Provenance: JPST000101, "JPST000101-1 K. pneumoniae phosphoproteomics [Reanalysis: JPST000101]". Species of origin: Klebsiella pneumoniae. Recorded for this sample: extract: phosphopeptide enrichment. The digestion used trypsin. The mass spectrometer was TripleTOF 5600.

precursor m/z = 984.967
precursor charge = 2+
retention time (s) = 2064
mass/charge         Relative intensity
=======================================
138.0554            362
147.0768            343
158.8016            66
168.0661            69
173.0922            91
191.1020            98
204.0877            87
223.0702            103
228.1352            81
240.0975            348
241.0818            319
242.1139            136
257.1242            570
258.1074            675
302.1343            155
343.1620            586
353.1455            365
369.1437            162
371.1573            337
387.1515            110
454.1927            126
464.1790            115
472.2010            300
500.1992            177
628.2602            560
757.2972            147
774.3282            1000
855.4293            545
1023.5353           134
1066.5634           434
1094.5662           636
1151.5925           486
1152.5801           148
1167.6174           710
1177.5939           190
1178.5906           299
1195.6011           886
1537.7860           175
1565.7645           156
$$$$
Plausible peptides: {"LNDLENRPAATPGSEEQQ": 0.90}
PTMs: none | Chemical formula: C80H129N25O33 | Calculated mass: 1967.9185 Da | Matched intensity: 72% | Residues the ladder does not order: L1-N2, L4-R7, P8-A9, P12-E15, E16-Q17
Annotated peaks: 147.08 y_1, 774.33 y_7, 228.14 b_2, 343.16 b_3, 855.43 b_7, 1023.54 b_9, 1094.57 b_10, 1195.60 b_11, 1565.76 b_15, 257.12 y_2-H2O, 258.11 y_2-NH3, 387.15 y_3-NH3, 757.30 y_7-NH3, 1177.59 b_11-H2O, 1178.59 b_11-NH3, 1066.56 a_10, 1167.62 a_11, 173.09 int. AT, 242.11 int. PGS, 371.16 int. PGSE, 500.20 int. PGSEE, 628.26 int. PGSEEQ